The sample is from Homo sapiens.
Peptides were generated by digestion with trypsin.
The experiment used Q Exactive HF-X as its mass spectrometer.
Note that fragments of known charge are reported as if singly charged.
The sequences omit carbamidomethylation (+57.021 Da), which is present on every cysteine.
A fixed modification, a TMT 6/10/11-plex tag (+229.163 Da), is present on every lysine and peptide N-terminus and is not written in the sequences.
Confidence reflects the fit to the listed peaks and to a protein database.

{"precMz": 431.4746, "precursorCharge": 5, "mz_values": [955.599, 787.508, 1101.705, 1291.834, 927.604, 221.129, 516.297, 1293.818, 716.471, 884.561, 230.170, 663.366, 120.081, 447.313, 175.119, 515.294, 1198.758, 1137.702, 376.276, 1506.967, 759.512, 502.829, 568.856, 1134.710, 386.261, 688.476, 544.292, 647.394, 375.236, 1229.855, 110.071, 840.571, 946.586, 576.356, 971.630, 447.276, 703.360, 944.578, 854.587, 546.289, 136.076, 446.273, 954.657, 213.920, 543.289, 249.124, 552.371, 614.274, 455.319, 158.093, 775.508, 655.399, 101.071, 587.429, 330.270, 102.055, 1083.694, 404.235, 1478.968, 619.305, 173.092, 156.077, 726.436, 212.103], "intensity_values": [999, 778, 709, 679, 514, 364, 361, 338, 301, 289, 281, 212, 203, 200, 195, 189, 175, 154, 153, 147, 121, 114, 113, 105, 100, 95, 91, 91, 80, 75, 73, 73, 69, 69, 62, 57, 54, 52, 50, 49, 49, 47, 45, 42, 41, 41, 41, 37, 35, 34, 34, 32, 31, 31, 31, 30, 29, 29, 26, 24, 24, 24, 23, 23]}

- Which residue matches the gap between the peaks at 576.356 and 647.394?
  The difference is 71.038, which corresponds to alanine (A), residue mass 71.037.

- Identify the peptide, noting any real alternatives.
  KEAPAPPKAEAK, probability 99%

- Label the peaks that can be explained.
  [(102.055, "Imm-E"), (230.170, "tag ion"), (376.276, "y1"), (447.313, "y2"), (455.319, "internal PK"), (502.829, "y5 2+"), (552.371, "internal PPK"), (576.356, "y3"), (587.429, "b1"), (647.394, "y4"), (655.399, "internal PKAE"), (688.476, "a2"), (716.471, "b2"), (726.436, "internal PKAEA"), (759.512, "a3"), (787.508, "b3"), (884.561, "b4"), (927.604, "a5"), (955.599, "b5"), (1083.694, "y6-H2O"), (1101.705, "y6"), (1198.758, "y7"), (1478.968, "a8"), (1506.967, "b8")]

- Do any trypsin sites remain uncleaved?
  It contains 2, located after K1 and K8.